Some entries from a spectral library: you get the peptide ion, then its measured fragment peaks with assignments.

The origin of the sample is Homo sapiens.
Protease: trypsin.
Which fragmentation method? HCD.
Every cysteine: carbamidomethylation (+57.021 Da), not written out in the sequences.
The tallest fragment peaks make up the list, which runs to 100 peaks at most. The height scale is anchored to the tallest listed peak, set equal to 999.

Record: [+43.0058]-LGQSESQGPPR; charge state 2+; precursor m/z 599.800
* 110.072 -> 195
* 116.071 -> 19
* 120.081 -> 27
* 129.066 -> 67
* 129.103 -> 777 a1
* 130.086 -> 64
* 136.076 -> 104
* 147.113 -> 117
* 155.081 -> 19 int GP
* 157.097 -> 431 b1
* 157.110 -> 25 y1-H2O
* 158.092 -> 26 y1-NH3
* 169.061 -> 93
* 171.113 -> 103
* 175.119 -> 321 y1
* 183.112 -> 21
* 186.088 -> 189 int GQ
* 187.107 -> 19
* 188.139 -> 82
* 198.087 -> 20 int QS-H2O
* 199.071 -> 52 int SE-H2O
* 200.139 -> 26
* 201.124 -> 102
* 202.081 -> 21
* 214.119 -> 122 b2
* 216.097 -> 75 int QS
* 217.081 -> 54 int SE
* 231.145 -> 143
* 238.081 -> 27
* 244.091 -> 19
* 247.107 -> 24
* 255.018 -> 57
* 255.109 -> 20 int GQS-H2O
* 256.004 -> 24
* 258.143 -> 21
* 272.171 -> 86 y2
* 273.028 -> 55
* 273.120 -> 133 int GQS
* 274.011 -> 29
* 281.123 -> 20
* 283.143 -> 26
* 284.009 -> 120
* 299.172 -> 172
* 315.041 -> 216
* 325.151 -> 25 b3-NH3
* 327.128 -> 22
* 331.198 -> 111
* 342.176 -> 72 b3
* 349.112 -> 26
* 352.196 -> 82 y3-NH3
* 366.139 -> 62
* 369.224 -> 383 y3
* 384.150 -> 55
* 394.134 -> 46
* 409.221 -> 49 y4-NH3
* 411.192 -> 32 b4-H2O
* 420.186 -> 26
* 426.247 -> 584 y4
* 429.208 -> 21 b4
* 429.981 -> 19
* 454.978 -> 112
* 455.965 -> 45
* 471.988 -> 112
* 479.965 -> 25
* 484.232 -> 19 y9-H2O++
* 496.993 -> 127
* 507.967 -> 21
* 537.278 -> 19 y5-NH3
* 554.304 -> 173 y5
* 572.332 -> 142
* 583.247 -> 56
* 593.302 -> 24
* 624.305 -> 65 y6-NH3
* 641.337 -> 523 y6
* 679.264 -> 70
* 686.333 -> 70
* 742.382 -> 21
* 750.328 -> 48
* 751.326 -> 61
* 752.351 -> 30
* 770.381 -> 334 y7
* 771.372 -> 81
* 790.365 -> 51
* 805.387 -> 122
* 816.329 -> 40
* 817.323 -> 72
* 830.357 -> 25 b8
* 839.398 -> 58 y8-H2O
* 857.412 -> 999 y8
* 859.405 -> 49
* 871.431 -> 22
* 968.447 -> 22 y9-NH3
* 972.469 -> 58
* 977.284 -> 22
* 985.465 -> 51 y9
* 1008.441 -> 23
* 1024.467 -> 49 b10
* 1025.468 -> 139 y10-NH3
* 1042.490 -> 525 y10
* 1044.483 -> 50
Posterior probability: 0.90

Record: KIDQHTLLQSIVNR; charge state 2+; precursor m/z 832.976
* 110.072 -> 316 imm. H
* 120.082 -> 114
* 124.726 -> 109
* 129.103 -> 486
* 136.076 -> 267
* 139.751 -> 72
* 147.113 -> 136
* 175.120 -> 367 y1
* 178.055 -> 127
* 202.876 -> 102
* 210.027 -> 86
* 212.104 -> 129
* 242.187 -> 72 b2
* 289.163 -> 281 y2
* 357.214 -> 293 b3
* 424.405 -> 67
* 468.245 -> 94 b4-NH3
* 498.912 -> 118
* 548.211 -> 92
* 570.740 -> 97
* 588.348 -> 117 y5
* 622.332 -> 347 b5
* 646.369 -> 167
* 664.382 -> 124
* 687.390 -> 77
* 703.387 -> 77 y12-H2O++
* 703.884 -> 107 y12-H2O++ isotope
* 711.352 -> 283
* 712.392 -> 353 y12++
* 716.404 -> 329 y6
* 752.344 -> 85
* 769.431 -> 321
* 788.163 -> 115
* 811.497 -> 114
* 815.956 -> 121
* 823.978 -> 545 p-H2O++
* 824.470 -> 868 p-NH3++
* 824.968 -> 999 p-NH3++ isotope
* 829.489 -> 568 y7
* 836.463 -> 100 b7
* 855.431 -> 93
* 942.576 -> 402 y8
* 949.563 -> 110
* 1043.623 -> 547 y9
* 1079.587 -> 437
* 1180.683 -> 465 y10
* 1308.738 -> 132 y11
* 1309.741 -> 334
Posterior probability: 0.99

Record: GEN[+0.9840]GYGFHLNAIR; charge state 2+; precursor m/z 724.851
* 110.072 -> 226 imm. H
* 112.088 -> 24 imm. R-NH3
* 112.709 -> 21
* 112.715 -> 26
* 116.071 -> 28
* 120.082 -> 144 imm. F
* 124.040 -> 39
* 127.052 -> 20
* 129.102 -> 27
* 130.052 -> 22
* 130.098 -> 23
* 136.076 -> 387 imm. Y
* 141.066 -> 188
* 148.076 -> 29
* 156.114 -> 33
* 157.134 -> 25
* 158.093 -> 32 y1-NH3
* 159.077 -> 207 a2
* 170.045 -> 25
* 172.072 -> 49
* 175.119 -> 764 y1
* 177.103 -> 30
* 187.071 -> 257 b2
* 193.098 -> 124 int GY-CO
* 206.035 -> 24
* 221.093 -> 33 int GY
* 227.068 -> 30
* 251.151 -> 184 int HL
* 267.117 -> 56
* 271.177 -> 49 y2-NH3
* 277.120 -> 150
* 278.115 -> 45 int GYG
* 283.105 -> 42
* 284.088 -> 60 b3-H2O
* 285.136 -> 34 int FH
* 288.204 -> 232 y2
* 289.118 -> 29
* 290.115 -> 39
* 295.105 -> 27
* 299.172 -> 40 int LNA
* 301.119 -> 29
* 302.099 -> 52 b3
* 305.114 -> 169
* 323.140 -> 41
* 324.145 -> 142
* 341.111 -> 45 b4-H2O
* 342.157 -> 155 int GFH
* 358.137 -> 48
* 359.123 -> 65 b4
* 359.240 -> 999 y3
* 362.217 -> 173 y6++
* 393.141 -> 53 int N[+0.9840]GYG
* 401.146 -> 62
* 419.160 -> 45
* 420.145 -> 70
* 450.866 -> 59
* 455.240 -> 33 int GFHL
* 456.257 -> 77 y4-NH3
* 457.242 -> 39
* 458.170 -> 61
* 464.266 -> 48 y8++
* 464.761 -> 42
* 473.286 -> 366 y4
* 474.269 -> 497
* 476.178 -> 204
* 477.173 -> 54
* 494.192 -> 60
* 504.179 -> 47 b5-H2O
* 521.323 -> 40
* 586.369 -> 738 y5
* 587.360 -> 407
* 631.818 -> 115 y11++
* 640.325 -> 47
* 708.259 -> 50 b7-H2O
* 863.342 -> 69 b8
* 870.495 -> 201 y7
* 927.518 -> 683 y8
* 1090.587 -> 42 y9
* 1147.604 -> 167 y10
* 1148.590 -> 70
* 1149.610 -> 51
* 1262.646 -> 50 y11
Posterior probability: 0.99

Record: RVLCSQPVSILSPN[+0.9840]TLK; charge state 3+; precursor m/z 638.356
* 101.071 -> 199 imm. Q
* 102.055 -> 155
* 110.072 -> 315
* 115.087 -> 102
* 120.081 -> 439 b2-NH3++
* 129.066 -> 108
* 129.102 -> 588 y1-H2O
* 130.086 -> 267 y1-NH3
* 133.043 -> 173 imm. C(cam)
* 136.076 -> 482
* 143.118 -> 74
* 147.113 -> 403 y1
* 157.099 -> 80
* 158.092 -> 64
* 159.092 -> 116
* 167.081 -> 99
* 169.134 -> 462
* 171.112 -> 72
* 173.129 -> 269
* 175.119 -> 321
* 183.077 -> 89
* 183.113 -> 96
* 185.092 -> 185
* 185.165 -> 548
* 187.107 -> 68
* 189.087 -> 92
* 197.128 -> 186
* 199.181 -> 200
* 201.123 -> 304
* 204.134 -> 76
* 210.025 -> 138
* 213.088 -> 133
* 213.159 -> 123
* 215.140 -> 101
* 216.098 -> 77
* 217.082 -> 101
* 223.156 -> 94
* 226.119 -> 66
* 227.176 -> 106
* 233.164 -> 68
* 240.098 -> 189
* 243.134 -> 67
* 244.166 -> 89
* 249.160 -> 71
* 251.150 -> 130
* 254.153 -> 111
* 258.109 -> 144
* 258.145 -> 75
* 260.197 -> 160 y2
* 266.150 -> 235 int PVS-H2O
* 270.145 -> 75
* 280.165 -> 95 int LSP-H2O
* 284.160 -> 153 int PVS
* 298.139 -> 101
* 298.175 -> 119 int LSP
* 314.134 -> 129 int PN[+0.9840]T
* 346.224 -> 69
* 361.244 -> 246 y3
* 364.231 -> 79
* 369.258 -> 162 b3
* 389.239 -> 136
* 438.281 -> 71
* 476.273 -> 128 y4
* 529.292 -> 207 b4
* 555.313 -> 112 y5-H2O
* 573.325 -> 494 y5
* 584.352 -> 201
* 598.310 -> 104 b5-H2O
* 602.868 -> 68
* 606.344 -> 70
* 615.339 -> 66
* 616.325 -> 186 b5
* 633.352 -> 129
* 640.376 -> 62 y12-H2O++
* 642.345 -> 62 y6-H2O
* 648.348 -> 171
* 660.360 -> 254 y6
* 683.296 -> 84
* 697.439 -> 186
* 716.388 -> 336 a6
* 718.369 -> 135
* 719.334 -> 64
* 727.357 -> 77 b6-NH3
* 744.382 -> 999 b6
* 761.437 -> 150
* 773.446 -> 211 y7
* 774.436 -> 72
* 801.386 -> 76
* 817.436 -> 71
* 846.353 -> 153
* 912.506 -> 71
* 918.472 -> 76
* 944.508 -> 70
* 959.443 -> 80
* 973.553 -> 271 y9
* 1009.529 -> 126 b9-H2O
* 1027.541 -> 85 b9
* 1028.528 -> 62
* 1063.526 -> 190
* 1112.617 -> 66
Posterior probability: 0.99

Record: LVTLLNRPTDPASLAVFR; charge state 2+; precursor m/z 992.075
* 110.072 -> 34
* 120.081 -> 31 imm. F
* 129.103 -> 19
* 143.118 -> 16
* 147.114 -> 17
* 158.093 -> 11 y1-NH3
* 173.129 -> 20 int VT-CO
* 175.119 -> 143 y1
* 183.995 -> 10
* 185.165 -> 66 a2
* 187.146 -> 22 int TL-CO
* 201.124 -> 22 int VT
* 213.160 -> 63 b2
* 215.140 -> 33 int TL
* 228.135 -> 16 int LN
* 230.114 -> 34
* 247.145 -> 11 int VF
* 252.111 -> 11
* 256.130 -> 18 int PAS
* 274.122 -> 17
* 284.857 -> 10
* 296.197 -> 52 b3-H2O
* 300.120 -> 10
* 305.161 -> 69 y2-NH3
* 314.208 -> 108 b3
* 322.189 -> 26 y2
* 328.225 -> 33 int TLL
* 367.209 -> 16
* 399.297 -> 29 a4
* 404.230 -> 17 y3-NH3
* 407.649 -> 10
* 409.282 -> 71 b4-H2O
* 415.159 -> 10
* 427.291 -> 37 b4
* 440.250 -> 28 int PASLA
* 441.307 -> 13
* 453.210 -> 17
* 492.293 -> 25 y4
* 492.326 -> 10
* 539.319 -> 12 int PASLAV
* 540.377 -> 21 b5
* 551.255 -> 18
* 580.825 -> 14
* 581.340 -> 17
* 587.533 -> 11
* 628.461 -> 11
* 646.375 -> 16 b12++
* 661.899 -> 13
* 670.364 -> 16
* 677.904 -> 10
* 692.411 -> 16 y6
* 710.993 -> 10
* 782.527 -> 24 a7
* 796.139 -> 10
* 810.522 -> 71 b7
* 812.977 -> 10
* 835.483 -> 11 y15++
* 840.066 -> 14
* 842.493 -> 14 y8-H2O
* 843.470 -> 20 y8-NH3
* 860.500 -> 999 y8
* 874.969 -> 10
* 891.485 -> 12
* 958.506 -> 22 y9-NH3
* 970.059 -> 21
* 970.562 -> 29
* 975.524 -> 25 y9
* 983.073 -> 21 p-H2O++
* 983.564 -> 35 p-NH3++
* 1008.617 -> 11 b9
* 1026.628 -> 23
* 1051.663 -> 41
* 1066.562 -> 10
* 1076.568 -> 17 y10
* 1079.625 -> 29
* 1105.641 -> 17 b10-H2O
* 1106.624 -> 17 b10-NH3
* 1123.649 -> 805 b10
* 1166.609 -> 11
* 1173.628 -> 206 y11
* 1291.745 -> 17 b12
* 1312.711 -> 21 y12-NH3
* 1360.760 -> 23 b13-H2O
* 1378.769 -> 25 b13
* 1411.738 -> 15
* 1426.746 -> 62 y13-NH3
* 1463.862 -> 17
* 1534.891 -> 11 a15
* 1539.833 -> 22 y14-NH3
* 1545.864 -> 11 b15-NH3
* 1562.884 -> 31 b15
* 1633.979 -> 20
* 1661.958 -> 19 b16
* 1677.124 -> 11
* 1809.023 -> 17 b17
* 1889.113 -> 11
* 1907.091 -> 11
* 1931.631 -> 11
* 1935.973 -> 11
* 1950.305 -> 11
Posterior probability: 0.99

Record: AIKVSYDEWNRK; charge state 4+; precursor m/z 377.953
* 102.056 -> 92 imm. E
* 104.053 -> 19
* 110.072 -> 43
* 112.087 -> 54 imm. R-NH3
* 116.070 -> 33
* 119.049 -> 49
* 120.081 -> 151
* 129.103 -> 999 y1-H2O
* 130.050 -> 49
* 130.066 -> 42
* 130.086 -> 65 y1-NH3
* 136.076 -> 860 imm. Y
* 147.077 -> 66
* 147.113 -> 92 y1
* 157.108 -> 36
* 157.134 -> 413 a2
* 158.092 -> 50
* 159.092 -> 198 imm. W
* 159.113 -> 39
* 169.133 -> 38
* 171.113 -> 46
* 173.129 -> 121
* 175.119 -> 242
* 183.149 -> 63
* 185.129 -> 79 b2
* 185.165 -> 36
* 187.108 -> 33
* 187.122 -> 323
* 192.652 -> 22
* 196.918 -> 54
* 201.119 -> 390
* 217.082 -> 76
* 217.135 -> 38
* 219.113 -> 38
* 223.108 -> 184
* 228.171 -> 21
* 237.124 -> 53
* 242.186 -> 59
* 245.077 -> 40
* 251.102 -> 56
* 267.117 -> 40
* 276.182 -> 137
* 278.185 -> 161
* 279.098 -> 22
* 289.132 -> 67
* 289.161 -> 39
* 293.659 -> 54 y4-NH3++
* 302.172 -> 96 y4++
* 303.214 -> 47 y2
* 304.177 -> 929
* 306.158 -> 170
* 313.261 -> 33
* 341.218 -> 81
* 343.235 -> 66
* 357.688 -> 142 y5-H2O++
* 366.131 -> 42 int SYD
* 366.693 -> 123 y5++
* 384.191 -> 37
* 387.272 -> 21
* 400.232 -> 44 y3-NH3
* 401.231 -> 115
* 417.257 -> 172 y3
* 424.208 -> 230 y6++
* 434.187 -> 20
* 436.550 -> 190
* 442.225 -> 97 y10+++
* 442.560 -> 117 y10+++ isotope
* 469.223 -> 472
* 475.240 -> 22
* 479.920 -> 54 y11+++
* 490.299 -> 53
* 496.737 -> 19 y7-H2O++
* 497.275 -> 23
* 499.333 -> 23
* 505.738 -> 188 y7++
* 540.246 -> 22 y8-H2O++
* 540.746 -> 42 y8-NH3++
* 549.254 -> 375 y8++
* 555.360 -> 112
* 589.783 -> 69 y9-H2O++
* 591.348 -> 45
* 593.294 -> 33
* 598.789 -> 438 y9++
* 603.337 -> 201 y4
* 623.362 -> 21
* 632.285 -> 179
* 633.275 -> 106
* 654.330 -> 22 y10-NH3++
* 661.351 -> 73
* 662.346 -> 47
* 662.836 -> 181 y10++
* 715.351 -> 20 y5-NH3
* 719.308 -> 19
* 729.343 -> 88
* 732.380 -> 99 y5
* 847.411 -> 147 y6
* 848.404 -> 75
* 1010.464 -> 51 y7
* 1011.450 -> 30
* 1097.494 -> 83 y8
Posterior probability: 0.99